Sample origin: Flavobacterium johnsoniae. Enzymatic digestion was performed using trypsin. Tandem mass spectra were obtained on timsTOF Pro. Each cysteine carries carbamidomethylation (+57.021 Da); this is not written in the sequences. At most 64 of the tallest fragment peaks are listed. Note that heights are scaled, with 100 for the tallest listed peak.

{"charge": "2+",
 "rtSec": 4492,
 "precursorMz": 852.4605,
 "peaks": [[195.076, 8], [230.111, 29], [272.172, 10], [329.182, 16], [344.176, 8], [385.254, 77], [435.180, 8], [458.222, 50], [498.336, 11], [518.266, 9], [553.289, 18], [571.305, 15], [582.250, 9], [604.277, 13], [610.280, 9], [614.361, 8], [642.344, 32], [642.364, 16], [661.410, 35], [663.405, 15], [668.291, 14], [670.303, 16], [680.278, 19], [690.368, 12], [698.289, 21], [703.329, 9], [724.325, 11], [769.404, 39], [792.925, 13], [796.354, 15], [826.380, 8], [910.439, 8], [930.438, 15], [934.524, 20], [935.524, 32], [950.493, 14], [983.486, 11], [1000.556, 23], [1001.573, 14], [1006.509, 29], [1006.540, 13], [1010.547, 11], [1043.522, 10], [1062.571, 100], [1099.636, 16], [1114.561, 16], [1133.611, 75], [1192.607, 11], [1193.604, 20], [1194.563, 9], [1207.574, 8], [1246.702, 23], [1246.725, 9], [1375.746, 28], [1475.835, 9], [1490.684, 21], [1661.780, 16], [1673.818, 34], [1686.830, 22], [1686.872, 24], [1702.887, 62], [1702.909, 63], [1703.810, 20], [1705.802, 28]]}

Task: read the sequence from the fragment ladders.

Precursor m/z 852.4605, charge 2+, neutral mass 1702.906 Da.

y series (read from the C-terminus; start 19.018, water plus a proton):
y2 272.172: +253.154 = possibly P + R (order not shown)
y3 385.254: +113.082 = L/I
y4 498.336: +113.082 = L/I
y5 661.410: +163.074 = Y
y7 934.524: +273.114 = possibly C(+57.02) + L/I, or S + W (order not shown)
y8 1062.571: +128.047 = Q
y9 1133.611: +71.040 = A
y10 1246.702: +113.091 = L/I
y11 1375.746: +129.044 = E
Interval from the last y ion to the full peptide (MH+): 328.17 = a gap (residues unknown)

From a start of one proton (1.007), the b ions read from the N-terminal end:
b2 230.111: +229.104 = possibly Q + T (order not shown)
b3 329.182: +99.071 = V
b4 458.222: +129.040 = E
b5 571.305: +113.083 = L/I
b6 642.344: +71.039 = A
b8 930.438: +288.094 = possibly C(+57.02) + Q (order not shown)
b9 1043.522: +113.084 = L/I

Between the cleavages of b 930.438 and y 934.524, by the precursor mass: 160.04 = C(+57.02)

The steps fix [229.104]VELAQCLYLL[253.154], where a mass stands for residues that they leave open. I and L are not distinguished.

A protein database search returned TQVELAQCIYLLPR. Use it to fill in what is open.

229.104: TQ, 229.106 by calculation
253.154: PR, 253.154 by calculation
The whole peptide comes to 1702.908 Da, against 1702.906 measured.

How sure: firm, 99%
Fragment annotation:
1062.57 → y8
385.25 → y3
1133.61 → y9
458.22 → b4
661.41 → y5
642.34 → b6
230.11 → b2
1375.75 → y11
1246.70 → y10
934.52 → y7
553.29 → b5-H2O
329.18 → b3
571.31 → b5
930.44 → b8
792.93 → y13-H2O^2
498.34 → y4
272.17 → y2
1043.52 → b9